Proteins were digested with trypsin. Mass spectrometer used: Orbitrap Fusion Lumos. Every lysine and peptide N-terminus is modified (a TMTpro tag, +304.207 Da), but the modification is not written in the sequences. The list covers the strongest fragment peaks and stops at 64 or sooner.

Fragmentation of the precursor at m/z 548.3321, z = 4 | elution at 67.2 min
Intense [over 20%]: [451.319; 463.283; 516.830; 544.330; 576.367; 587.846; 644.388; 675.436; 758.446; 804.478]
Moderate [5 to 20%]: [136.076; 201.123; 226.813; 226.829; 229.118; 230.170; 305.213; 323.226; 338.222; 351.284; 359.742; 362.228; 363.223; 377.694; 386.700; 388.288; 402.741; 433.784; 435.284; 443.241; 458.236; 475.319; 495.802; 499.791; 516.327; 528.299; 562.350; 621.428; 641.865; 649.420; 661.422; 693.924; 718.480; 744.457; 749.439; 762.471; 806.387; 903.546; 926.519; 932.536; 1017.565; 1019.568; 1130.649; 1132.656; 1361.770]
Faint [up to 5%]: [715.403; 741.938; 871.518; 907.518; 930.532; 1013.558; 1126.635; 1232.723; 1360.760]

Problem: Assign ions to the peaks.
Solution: y_1 +K 451.32 | y_3 +PT 649.42 | y_6++ +GQR 495.80 | y_7++ +P 544.33 | y_7+++ 363.22 | y_8++ +S 587.85 | y_9++ +L 644.39 | y_10++ +V 693.92 | y_11++ +E 758.45 | b_2 +SA 463.28 | b_3 +I 576.37 | b_4 +V 675.44 | b_5 +E 804.48 | b_6 +V 903.55 | y_11-H2O++ 749.44 | a_2 435.28 | LS internal 201.12 | VE internal 229.12 | intact tag 305.21

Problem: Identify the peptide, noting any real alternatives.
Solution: SAIVEVLSPGQRPTK
Match probability: 0.99

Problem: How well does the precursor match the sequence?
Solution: That is an error of -1.6 ppm, since the calculated m/z is 548.3330.

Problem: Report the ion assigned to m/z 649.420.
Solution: m/z 649.420 is assigned as y_3, that is, the last 3 residues (PTK), charge 1+.

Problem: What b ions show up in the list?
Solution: b2, b3, b4, b5 and b6.